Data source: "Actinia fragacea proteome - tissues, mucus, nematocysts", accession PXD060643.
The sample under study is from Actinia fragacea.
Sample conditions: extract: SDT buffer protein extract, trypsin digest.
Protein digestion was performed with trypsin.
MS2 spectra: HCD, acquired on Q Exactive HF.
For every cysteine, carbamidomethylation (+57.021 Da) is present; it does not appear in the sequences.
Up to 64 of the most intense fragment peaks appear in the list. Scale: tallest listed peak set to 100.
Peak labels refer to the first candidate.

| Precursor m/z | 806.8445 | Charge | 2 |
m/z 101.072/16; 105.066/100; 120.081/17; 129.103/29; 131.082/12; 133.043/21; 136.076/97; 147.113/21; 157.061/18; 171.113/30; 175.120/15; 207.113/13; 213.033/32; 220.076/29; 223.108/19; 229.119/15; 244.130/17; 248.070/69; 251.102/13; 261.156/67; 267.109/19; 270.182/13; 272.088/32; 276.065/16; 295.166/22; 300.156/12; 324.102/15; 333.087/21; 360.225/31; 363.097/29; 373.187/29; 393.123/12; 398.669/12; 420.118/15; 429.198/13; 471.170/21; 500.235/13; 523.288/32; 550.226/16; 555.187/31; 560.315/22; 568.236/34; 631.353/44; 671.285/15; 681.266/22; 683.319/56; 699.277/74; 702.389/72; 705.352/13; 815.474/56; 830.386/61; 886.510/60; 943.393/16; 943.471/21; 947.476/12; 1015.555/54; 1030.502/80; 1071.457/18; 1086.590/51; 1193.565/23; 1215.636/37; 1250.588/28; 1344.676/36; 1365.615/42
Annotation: 101.072 -> imm(Q); 120.081 -> imm(F); 133.043 -> imm(C(cam)); 136.076 -> imm(Y); 267.109 -> b2; 295.166 -> y2; 398.669 -> b7++; 550.226 -> b5-H2O; 568.236 -> b5; 671.285 -> a6; 681.266 -> b6-H2O; 699.277 -> b6; 943.393 -> b8; 1071.457 -> b9
Putative peptide: EHTAEMPFQCSYL, 0.95
Modifications: only the fixed ones; Molecular formula: C70H101N17O23S2; Theoretical neutral mass: 1611.6698 Da; Intensity explained: 20%; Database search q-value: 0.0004; Measured neutral mass: 1611.674 Da; Residues whose order the peaks leave open: E1-H2, T3-E5, C10-S11, Y12-L13